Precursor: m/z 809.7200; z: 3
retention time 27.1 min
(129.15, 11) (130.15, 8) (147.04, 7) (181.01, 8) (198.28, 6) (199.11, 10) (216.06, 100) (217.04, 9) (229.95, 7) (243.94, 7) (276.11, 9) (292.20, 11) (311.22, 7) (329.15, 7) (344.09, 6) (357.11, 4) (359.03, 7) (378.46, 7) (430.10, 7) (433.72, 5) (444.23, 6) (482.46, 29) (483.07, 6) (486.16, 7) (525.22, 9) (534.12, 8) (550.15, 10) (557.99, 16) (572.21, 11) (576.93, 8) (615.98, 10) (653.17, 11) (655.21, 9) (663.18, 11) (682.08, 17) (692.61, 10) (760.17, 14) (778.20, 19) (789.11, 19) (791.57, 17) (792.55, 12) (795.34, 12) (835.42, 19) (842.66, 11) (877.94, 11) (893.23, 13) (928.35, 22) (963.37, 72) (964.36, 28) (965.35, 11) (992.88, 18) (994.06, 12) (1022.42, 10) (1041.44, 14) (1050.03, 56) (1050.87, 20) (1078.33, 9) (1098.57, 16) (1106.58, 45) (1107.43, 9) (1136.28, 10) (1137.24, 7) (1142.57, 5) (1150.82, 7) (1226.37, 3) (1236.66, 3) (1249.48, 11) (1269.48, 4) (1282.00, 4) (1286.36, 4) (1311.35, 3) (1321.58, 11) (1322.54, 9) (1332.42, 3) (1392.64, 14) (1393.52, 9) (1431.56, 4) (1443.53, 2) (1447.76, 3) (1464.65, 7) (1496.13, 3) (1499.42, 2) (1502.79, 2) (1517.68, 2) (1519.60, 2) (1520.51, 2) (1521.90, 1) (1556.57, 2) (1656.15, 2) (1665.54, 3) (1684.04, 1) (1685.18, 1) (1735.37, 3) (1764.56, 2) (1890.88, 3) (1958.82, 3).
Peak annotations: 216.06 b2 | 963.37 y8 | 1050.03 y18(2+) | 1106.58 y19(2+) or b10 | 482.46 y8(2+) | 964.36 y8+i | 928.35 y16(2+) | 992.88 y17(2+) | 682.08 y5 | 1041.44 y18-17(2+) or y18-18(2+) | 1392.64 y12 | 795.34 y6 | 129.15 y1-18 | 842.66 y14(2+) | 572.21 b5 | 1321.58 y11 | 199.11 b2-17 | 1078.33 y9 | 1393.52 y12+i | 1322.54 y11+i | 276.11 y2 | 329.15 b3 | 311.22 b3-18 | 1464.65 b13 | 147.04 y1 | 433.72 y7(2+) | 1332.42 b12-17 | 1890.88 b17-18
Interpretation: SQINEGDYKANEDPAIYRSEK
Probability correct: 99%
Molecular formula: C103H159N29O39
Calculated mass: 2426.1350 Da
Bond coverage: 14 of 20
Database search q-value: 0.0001

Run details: Species: Xenopus laevis. The study asks why the histone variant H3.3, and in particular its serine 31, is required for Xenopus gastrulation. Biotinylated H3.3 N-terminal tail peptides (wild type, S31A, phospho-mimic S31D) were used as baits in pull-downs from interphase or mitotic Xenopus egg extracts to identify proteins attracted or repelled by the S31 change. The proteins underwent trypsin digestion. The spectra come from Orbitrap Fusion, and fragmentation was by HCD. Fragment m/z values are accurate only to about 0.5.